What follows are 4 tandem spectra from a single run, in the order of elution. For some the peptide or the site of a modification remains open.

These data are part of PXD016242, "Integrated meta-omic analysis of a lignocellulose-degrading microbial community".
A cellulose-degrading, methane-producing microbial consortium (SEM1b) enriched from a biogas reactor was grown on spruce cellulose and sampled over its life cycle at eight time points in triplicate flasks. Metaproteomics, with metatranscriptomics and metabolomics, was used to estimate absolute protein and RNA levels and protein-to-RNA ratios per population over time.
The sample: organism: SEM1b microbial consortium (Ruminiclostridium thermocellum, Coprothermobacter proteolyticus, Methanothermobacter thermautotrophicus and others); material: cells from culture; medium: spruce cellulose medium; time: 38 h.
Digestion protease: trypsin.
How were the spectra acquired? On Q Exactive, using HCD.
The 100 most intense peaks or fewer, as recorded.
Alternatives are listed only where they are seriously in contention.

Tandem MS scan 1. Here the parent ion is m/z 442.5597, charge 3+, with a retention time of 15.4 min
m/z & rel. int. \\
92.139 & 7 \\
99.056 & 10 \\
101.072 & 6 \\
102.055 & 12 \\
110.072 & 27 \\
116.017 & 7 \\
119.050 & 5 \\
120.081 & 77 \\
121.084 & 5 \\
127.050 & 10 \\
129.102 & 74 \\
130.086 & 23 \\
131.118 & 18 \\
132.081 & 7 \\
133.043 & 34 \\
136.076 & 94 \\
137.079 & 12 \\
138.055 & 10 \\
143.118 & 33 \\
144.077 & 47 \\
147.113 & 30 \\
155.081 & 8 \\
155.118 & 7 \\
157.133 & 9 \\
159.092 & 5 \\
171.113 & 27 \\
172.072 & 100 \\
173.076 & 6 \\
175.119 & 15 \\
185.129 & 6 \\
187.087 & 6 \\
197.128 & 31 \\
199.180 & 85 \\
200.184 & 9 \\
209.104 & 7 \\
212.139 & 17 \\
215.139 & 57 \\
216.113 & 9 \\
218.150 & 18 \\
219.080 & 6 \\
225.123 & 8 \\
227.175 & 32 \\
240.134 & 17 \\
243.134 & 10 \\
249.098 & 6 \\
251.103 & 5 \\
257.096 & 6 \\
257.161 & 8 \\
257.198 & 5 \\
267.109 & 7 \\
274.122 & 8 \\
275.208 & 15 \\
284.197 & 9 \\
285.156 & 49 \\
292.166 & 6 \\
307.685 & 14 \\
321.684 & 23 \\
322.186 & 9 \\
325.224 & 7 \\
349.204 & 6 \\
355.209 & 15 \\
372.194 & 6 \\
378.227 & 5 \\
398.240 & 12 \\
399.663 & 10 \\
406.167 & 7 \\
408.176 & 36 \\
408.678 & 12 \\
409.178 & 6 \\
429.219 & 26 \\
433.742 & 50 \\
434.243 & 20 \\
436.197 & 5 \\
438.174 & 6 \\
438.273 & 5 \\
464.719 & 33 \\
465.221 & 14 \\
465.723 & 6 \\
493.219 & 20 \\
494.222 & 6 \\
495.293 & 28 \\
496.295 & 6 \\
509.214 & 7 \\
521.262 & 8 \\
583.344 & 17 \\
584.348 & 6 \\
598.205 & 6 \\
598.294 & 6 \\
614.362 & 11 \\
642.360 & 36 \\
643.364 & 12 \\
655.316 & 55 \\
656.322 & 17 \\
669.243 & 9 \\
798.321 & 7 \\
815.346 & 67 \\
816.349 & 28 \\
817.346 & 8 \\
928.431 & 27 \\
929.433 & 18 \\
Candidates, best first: {"(+57.02)-GGLILC(+57.02)GNEHAK": "70%", "none of these": "30%"}
Observed mass: 1324.657 Da
Ion assignments: 102.055 is imm E; 110.072 is imm H; 129.102 is y1-H2O; 130.086 is y1-NH3; 133.043 is imm C(cam); 144.077 is a2; 147.113 is y1; 172.072 is b2; 173.076 is b2 M+1; 218.150 is y2; 257.161 is a3; 284.197 is internal GLI; 285.156 is b3; 355.209 is y3; 398.240 is b4; 399.663 is y7-NH3++; 408.176 is y7++; 408.678 is y7++ M+1; 409.178 is y7++ M+2; 438.174 is internal GNEH; 464.719 is y8++; 465.221 is y8++ M+1; 465.723 is y8++ M+2; 521.262 is y9++; 598.294 is y5; 655.316 is y6; 656.322 is y6 M+1; 798.321 is y7-NH3; 815.346 is y7; 816.349 is y7 M+1; 817.346 is y7 M+2; 928.431 is y8; 929.433 is y8 M+1

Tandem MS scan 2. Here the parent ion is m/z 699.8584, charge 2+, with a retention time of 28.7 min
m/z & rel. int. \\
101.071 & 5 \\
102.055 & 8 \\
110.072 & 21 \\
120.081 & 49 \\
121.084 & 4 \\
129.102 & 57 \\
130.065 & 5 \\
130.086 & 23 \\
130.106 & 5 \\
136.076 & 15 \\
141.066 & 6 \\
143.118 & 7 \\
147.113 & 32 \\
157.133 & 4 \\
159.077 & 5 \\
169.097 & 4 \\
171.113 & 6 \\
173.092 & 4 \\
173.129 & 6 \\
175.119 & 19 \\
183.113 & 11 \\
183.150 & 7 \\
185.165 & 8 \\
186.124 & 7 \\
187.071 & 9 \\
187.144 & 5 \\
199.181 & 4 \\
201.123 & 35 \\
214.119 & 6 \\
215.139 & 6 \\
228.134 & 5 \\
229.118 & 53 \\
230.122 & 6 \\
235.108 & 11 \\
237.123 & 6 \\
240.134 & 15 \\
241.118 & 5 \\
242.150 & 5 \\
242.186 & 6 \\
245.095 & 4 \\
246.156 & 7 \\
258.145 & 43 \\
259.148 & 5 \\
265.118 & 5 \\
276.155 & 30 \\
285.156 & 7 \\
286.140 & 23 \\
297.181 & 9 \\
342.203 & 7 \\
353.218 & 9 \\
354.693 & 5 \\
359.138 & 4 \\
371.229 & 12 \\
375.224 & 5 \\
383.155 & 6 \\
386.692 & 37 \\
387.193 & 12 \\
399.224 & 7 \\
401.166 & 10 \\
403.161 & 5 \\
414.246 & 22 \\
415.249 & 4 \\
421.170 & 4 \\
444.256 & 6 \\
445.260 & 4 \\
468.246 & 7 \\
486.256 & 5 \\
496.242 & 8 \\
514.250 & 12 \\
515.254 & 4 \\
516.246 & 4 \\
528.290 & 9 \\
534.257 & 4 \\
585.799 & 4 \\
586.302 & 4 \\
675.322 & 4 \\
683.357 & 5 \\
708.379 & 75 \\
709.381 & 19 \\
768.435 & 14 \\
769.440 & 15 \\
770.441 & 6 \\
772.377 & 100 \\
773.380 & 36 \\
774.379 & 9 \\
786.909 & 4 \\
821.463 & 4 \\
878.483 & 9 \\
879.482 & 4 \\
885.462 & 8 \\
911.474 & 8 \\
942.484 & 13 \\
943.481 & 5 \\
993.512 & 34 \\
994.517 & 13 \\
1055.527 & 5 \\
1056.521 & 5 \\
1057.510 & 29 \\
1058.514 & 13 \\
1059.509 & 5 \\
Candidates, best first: {"LDIN(+0.98)GLPM(+15.99)NPAAR": "99%"}
Mods: deamidation on N4 and oxidation on M8
Calculated monoisotopic mass: 1397.6973 Da
Error: +3.5 ppm
Observed mass: 1397.702 Da
Order not fixed by the main ion series: L1-D2, P10-A11
Ion assignments: 175.119 is y1; 201.123 is a2; 229.118 is b2; 230.122 is b2 M+1; 240.134 is internal PAA; 246.156 is y2; 286.140 is internal IN(+0.98)G; 342.203 is b3; 354.693 is y7-CH4SO++; 359.138 is internal PM(+15.99)N; 386.692 is y7++; 387.193 is y7++ M+1; 399.224 is internal IN(+0.98)GL; 401.166 is internal DIN(+0.98)G; 414.246 is y4; 415.249 is y4 M+1; 486.256 is a5; 496.242 is b5-H2O; 514.250 is b5; 515.254 is b5 M+1; 528.290 is y5; 585.799 is y11++; 586.302 is y11++ M+1; 675.322 is y6; 708.379 is y7-CH4SO; 709.381 is y7-CH4SO M+1; 772.377 is y7; 773.380 is y7 M+1; 774.379 is y7 M+2; 821.463 is y8-CH4SO; 878.483 is y9-CH4SO; 879.482 is y9-CH4SO M+1; 885.462 is y8; 942.484 is y9; 943.481 is y9 M+1; 993.512 is y10-CH4SO; 994.517 is y10-CH4SO M+1; 1057.510 is y10; 1058.514 is y10 M+1; 1059.509 is y10 M+2

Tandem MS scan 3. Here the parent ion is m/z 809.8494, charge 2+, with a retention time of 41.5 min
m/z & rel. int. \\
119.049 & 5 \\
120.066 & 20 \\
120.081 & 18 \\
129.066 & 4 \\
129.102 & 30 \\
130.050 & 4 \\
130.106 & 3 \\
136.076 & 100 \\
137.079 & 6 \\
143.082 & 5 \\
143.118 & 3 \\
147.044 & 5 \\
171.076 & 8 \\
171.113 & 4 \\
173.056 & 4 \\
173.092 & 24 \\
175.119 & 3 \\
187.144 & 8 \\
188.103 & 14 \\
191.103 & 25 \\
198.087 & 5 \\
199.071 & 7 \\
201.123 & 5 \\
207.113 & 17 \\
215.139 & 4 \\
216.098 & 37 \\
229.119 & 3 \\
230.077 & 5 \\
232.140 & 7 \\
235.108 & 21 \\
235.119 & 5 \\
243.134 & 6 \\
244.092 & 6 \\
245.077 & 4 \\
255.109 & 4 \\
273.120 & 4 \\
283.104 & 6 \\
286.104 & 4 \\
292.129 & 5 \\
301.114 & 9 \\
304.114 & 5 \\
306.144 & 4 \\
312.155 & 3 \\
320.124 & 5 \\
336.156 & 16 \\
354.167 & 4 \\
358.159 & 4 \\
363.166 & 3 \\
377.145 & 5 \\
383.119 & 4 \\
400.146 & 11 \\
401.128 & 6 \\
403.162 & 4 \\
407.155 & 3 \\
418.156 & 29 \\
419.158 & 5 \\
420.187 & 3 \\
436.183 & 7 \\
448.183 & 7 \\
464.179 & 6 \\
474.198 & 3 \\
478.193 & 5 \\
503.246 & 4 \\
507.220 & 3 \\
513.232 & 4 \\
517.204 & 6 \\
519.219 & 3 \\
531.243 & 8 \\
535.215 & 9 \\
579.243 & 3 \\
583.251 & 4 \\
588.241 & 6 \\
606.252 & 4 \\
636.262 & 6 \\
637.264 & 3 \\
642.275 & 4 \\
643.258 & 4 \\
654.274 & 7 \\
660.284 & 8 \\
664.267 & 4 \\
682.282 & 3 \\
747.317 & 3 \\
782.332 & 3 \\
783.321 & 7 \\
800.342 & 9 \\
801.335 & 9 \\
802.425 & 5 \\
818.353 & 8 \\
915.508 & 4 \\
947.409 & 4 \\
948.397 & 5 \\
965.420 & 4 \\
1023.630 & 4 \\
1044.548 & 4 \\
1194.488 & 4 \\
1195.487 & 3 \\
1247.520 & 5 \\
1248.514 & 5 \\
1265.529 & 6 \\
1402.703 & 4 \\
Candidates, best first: {"NTSDIESAFGDGAYAT": "99%"}
Mods: none
Calculated monoisotopic mass: 1617.6795 Da
Error: +3.0 ppm
Observed mass: 1617.684 Da
Order not fixed by the main ion series: N1-T2, S3-D4, G10-G12
Ion assignments: 120.066 is y1; 120.081 is imm F; 129.066 is internal GA; 136.076 is imm Y; 137.079 is imm Y M+1; 173.056 is internal GD; 173.092 is y2-H2O; 188.103 is a2; 191.103 is y2; 198.087 is b2-H2O; 199.071 is b2-NH3; 201.123 is internal DI-CO; 207.113 is internal AY-CO; 215.139 is internal IE-CO; 216.098 is b2; 229.119 is internal DI; 230.077 is internal GDG; 235.108 is internal AY; 243.134 is internal IE; 244.092 is internal DGA; 286.104 is b3-NH3; 292.129 is internal GAY; 301.114 is internal GDGA; 304.114 is internal TSD; 306.144 is internal SAF; 320.124 is internal FGD; 336.156 is y3-H2O; 354.167 is y3; 358.159 is internal DIE; 363.166 is internal SAFG; 377.145 is internal FGDG; 400.146 is b4-H2O; 401.128 is b4-NH3; 407.155 is internal DGAY; 418.156 is b4; 419.158 is b4 M+1; 503.246 is a5; 513.232 is b5-H2O; 531.243 is b5; 579.243 is y6-H2O; 636.262 is y7-H2O; 637.264 is y7-H2O M+1; 642.275 is b6-H2O; 643.258 is b6-NH3; 654.274 is y7; 660.284 is b6; 747.317 is b7; 800.342 is b8-H2O; 801.335 is y8; 818.353 is b8; 947.409 is b9-H2O; 948.397 is b9-NH3; 965.420 is b9; 1194.488 is b12; 1195.487 is b12 M+1; 1247.520 is b13-H2O; 1248.514 is b13-NH3; 1265.529 is b13

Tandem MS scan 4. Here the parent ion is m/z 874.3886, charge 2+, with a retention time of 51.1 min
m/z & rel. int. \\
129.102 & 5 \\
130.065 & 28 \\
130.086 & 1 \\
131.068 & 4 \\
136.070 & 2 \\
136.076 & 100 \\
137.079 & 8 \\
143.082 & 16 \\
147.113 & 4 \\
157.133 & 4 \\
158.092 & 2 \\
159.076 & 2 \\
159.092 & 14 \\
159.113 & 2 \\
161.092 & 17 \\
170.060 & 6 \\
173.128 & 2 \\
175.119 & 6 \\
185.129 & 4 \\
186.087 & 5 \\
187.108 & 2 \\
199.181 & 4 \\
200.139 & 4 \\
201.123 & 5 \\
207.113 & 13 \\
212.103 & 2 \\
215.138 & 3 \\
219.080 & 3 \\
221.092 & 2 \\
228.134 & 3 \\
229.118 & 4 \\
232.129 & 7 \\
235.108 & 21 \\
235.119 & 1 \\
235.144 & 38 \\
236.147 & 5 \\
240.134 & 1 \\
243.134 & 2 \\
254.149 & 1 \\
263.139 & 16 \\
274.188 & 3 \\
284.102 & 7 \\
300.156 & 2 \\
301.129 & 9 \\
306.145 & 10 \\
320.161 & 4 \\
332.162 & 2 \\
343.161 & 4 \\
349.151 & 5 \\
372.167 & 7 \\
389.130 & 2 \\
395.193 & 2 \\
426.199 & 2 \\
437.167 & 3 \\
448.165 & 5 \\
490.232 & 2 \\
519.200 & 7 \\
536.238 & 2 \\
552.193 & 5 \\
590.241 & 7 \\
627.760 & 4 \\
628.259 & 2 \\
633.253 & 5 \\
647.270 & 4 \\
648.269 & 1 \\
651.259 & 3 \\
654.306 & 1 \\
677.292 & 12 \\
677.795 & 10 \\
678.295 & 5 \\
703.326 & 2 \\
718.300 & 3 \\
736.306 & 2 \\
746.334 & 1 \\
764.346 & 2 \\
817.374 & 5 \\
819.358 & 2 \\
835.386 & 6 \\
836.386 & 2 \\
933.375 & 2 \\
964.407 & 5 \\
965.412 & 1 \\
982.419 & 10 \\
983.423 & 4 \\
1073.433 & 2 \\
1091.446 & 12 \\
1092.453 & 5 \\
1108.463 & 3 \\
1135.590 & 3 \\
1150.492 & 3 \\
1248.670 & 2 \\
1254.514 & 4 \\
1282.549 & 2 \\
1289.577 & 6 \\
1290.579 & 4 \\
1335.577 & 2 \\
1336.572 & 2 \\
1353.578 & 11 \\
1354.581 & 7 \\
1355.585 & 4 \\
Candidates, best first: {"VYGTDDLAM(+15.99)WNAYAAA": "99%"}
Mods: oxidation on M9
Calculated monoisotopic mass: 1746.7559 Da
Error: +3.8 ppm
Observed mass: 1746.763 Da
Order not fixed by the main ion series: V1-Y2, T4-D5, W10-N11
Ion assignments: 136.076 is imm Y; 137.079 is imm Y M+1; 143.082 is y2-H2O; 157.133 is internal LA-CO; 158.092 is internal NA-CO; 159.076 is internal GT; 159.092 is imm W; 161.092 is y2; 185.129 is internal LA; 186.087 is internal NA; 201.123 is internal DL-CO; 207.113 is internal AY-CO; 219.080 is internal AM(+15.99); 221.092 is internal YG; 229.118 is internal DL; 232.129 is y3; 235.108 is internal AY; 235.144 is a2; 236.147 is a2 M+1; 263.139 is b2; 300.156 is internal DLA; 301.129 is internal WN; 306.145 is internal AYA; 320.161 is b3; 332.162 is internal LAM(+15.99); 349.151 is internal NAY; 372.167 is internal WNA; 389.130 is internal GTDD; 395.193 is y4; 437.167 is internal YGTD; 448.165 is internal M(+15.99)WN; 519.200 is internal AM(+15.99)WN; 536.238 is b5; 633.253 is b6-H2O; 651.259 is b6; 746.334 is b7-H2O; 764.346 is b7; 817.374 is b8-H2O; 835.386 is b8; 836.386 is b8 M+1; 964.407 is b9-H2O; 965.412 is b9-H2O M+1; 982.419 is b9; 983.423 is b9 M+1; 1150.492 is b10-H2O; 1282.549 is b11; 1289.577 is b12-CH4SO; 1290.579 is b12-CH4SO M+1; 1335.577 is b12-H2O; 1336.572 is b12-H2O M+1; 1353.578 is b12; 1354.581 is b12 M+1; 1355.585 is b12 M+2